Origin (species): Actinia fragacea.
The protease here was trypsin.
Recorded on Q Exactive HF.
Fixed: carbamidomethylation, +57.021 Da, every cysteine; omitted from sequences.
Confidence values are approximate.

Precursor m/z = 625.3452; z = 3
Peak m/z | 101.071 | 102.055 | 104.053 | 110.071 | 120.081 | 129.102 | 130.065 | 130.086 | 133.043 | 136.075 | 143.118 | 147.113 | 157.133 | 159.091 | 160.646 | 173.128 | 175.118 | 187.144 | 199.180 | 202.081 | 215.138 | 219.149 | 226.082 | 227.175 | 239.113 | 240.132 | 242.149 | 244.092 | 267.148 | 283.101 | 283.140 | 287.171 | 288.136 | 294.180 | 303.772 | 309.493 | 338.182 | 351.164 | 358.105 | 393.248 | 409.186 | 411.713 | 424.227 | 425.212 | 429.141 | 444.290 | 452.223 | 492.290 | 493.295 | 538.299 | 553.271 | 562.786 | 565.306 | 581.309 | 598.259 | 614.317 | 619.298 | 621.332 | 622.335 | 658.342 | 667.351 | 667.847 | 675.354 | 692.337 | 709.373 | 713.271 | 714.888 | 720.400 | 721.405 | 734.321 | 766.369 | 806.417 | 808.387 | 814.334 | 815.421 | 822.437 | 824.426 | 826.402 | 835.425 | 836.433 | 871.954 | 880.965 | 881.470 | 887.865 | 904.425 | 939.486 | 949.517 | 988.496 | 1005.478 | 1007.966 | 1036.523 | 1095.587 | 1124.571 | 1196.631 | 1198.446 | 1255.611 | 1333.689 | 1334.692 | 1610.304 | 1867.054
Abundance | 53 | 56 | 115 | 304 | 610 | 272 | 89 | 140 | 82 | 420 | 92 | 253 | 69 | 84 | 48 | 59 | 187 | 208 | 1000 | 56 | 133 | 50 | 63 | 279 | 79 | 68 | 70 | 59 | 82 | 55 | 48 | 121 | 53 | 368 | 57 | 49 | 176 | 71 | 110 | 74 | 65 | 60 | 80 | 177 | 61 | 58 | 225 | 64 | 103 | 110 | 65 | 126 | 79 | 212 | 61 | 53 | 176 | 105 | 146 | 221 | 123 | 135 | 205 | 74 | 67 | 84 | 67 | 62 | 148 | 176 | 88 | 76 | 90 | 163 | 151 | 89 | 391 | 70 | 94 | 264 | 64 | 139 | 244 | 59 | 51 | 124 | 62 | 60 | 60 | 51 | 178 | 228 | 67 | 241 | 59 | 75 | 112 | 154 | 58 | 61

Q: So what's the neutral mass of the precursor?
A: Subtract 1.00728 from the m/z and multiply the result by 3: 1873.014 Da.

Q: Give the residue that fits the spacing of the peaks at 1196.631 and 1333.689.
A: The residue matching the gap of 137.058 is histidine (H), residue mass 137.059.

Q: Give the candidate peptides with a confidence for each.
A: ILGSGIHTSSVLQGMVFK (prob. 99%)

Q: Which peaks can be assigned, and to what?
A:
* 101.071 = immonium Q
* 104.053 = immonium M
* 110.071 = immonium H
* 120.081 = immonium F
* 129.102 = y1-H2O
* 130.086 = y1-NH3
* 147.113 = y1
* 199.180 = a2
* 202.081 = int(GSG)
* 227.175 = b2
* 288.136 = int(GMV)
* 294.180 = y2
* 393.248 = y3
* 581.309 = y5
* 658.342 = y12-H2O++
* 667.351 = y12++
* 667.847 = y12++ iso1
* 692.337 = y6-NH3
* 709.373 = y6
* 714.888 = y13-H2O++
* 815.421 = y16-H2O++
* 824.426 = y16++
* 871.954 = y17-H2O++
* 880.965 = y17++
* 881.470 = y17++ iso1
* 1095.587 = y10
* 1196.631 = y11
* 1333.689 = y12
* 1334.692 = y12 iso1

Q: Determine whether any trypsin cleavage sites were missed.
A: No missed sites.

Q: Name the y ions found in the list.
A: y1, y2, y3, y5, y6, y10, y11, y12, y16 and y17.